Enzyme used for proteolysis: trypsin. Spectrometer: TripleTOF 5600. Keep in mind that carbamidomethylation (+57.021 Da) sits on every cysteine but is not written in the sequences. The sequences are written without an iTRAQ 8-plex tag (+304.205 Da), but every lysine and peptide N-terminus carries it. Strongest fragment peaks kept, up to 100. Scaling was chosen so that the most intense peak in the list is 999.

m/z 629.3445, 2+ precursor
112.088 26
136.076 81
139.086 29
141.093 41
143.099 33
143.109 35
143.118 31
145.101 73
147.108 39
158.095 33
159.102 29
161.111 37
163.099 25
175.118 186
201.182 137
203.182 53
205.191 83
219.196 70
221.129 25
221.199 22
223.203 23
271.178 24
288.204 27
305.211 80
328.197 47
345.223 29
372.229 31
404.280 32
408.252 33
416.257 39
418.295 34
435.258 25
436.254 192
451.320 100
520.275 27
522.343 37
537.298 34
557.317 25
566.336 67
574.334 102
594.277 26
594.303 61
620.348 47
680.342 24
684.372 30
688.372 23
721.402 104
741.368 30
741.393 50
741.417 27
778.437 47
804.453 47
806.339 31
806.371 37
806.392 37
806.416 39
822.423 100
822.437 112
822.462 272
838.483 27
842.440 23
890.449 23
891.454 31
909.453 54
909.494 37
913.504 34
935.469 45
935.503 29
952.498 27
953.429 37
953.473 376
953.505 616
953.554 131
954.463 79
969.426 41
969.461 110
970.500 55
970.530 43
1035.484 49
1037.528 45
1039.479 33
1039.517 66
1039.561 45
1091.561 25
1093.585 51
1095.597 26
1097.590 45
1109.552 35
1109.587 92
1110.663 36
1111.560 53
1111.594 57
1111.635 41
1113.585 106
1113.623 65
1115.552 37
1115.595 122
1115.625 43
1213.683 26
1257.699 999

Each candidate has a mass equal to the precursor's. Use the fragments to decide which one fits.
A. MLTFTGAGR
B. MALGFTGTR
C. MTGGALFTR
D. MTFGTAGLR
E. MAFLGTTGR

D, which is MTFGTAGLR.

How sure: firm, 99%
Explained peaks: 175.12 = y1, 288.20 = y2, 345.22 = y3, 416.26 = y4, 574.33 = y6, 721.40 = y7, 436.25 = b1, 537.30 = b2, 684.37 = b3, 741.39 = b4, 842.44 = b5, 970.50 = b7, 158.10 = y1-NH3, 271.18 = y2-NH3, 328.20 = y3-NH3, 952.50 = b7-H2O, 620.35 = parent-H2O^2+, 1257.70 = parent, 112.09 = imm. R-NH3, 305.21 = whole tag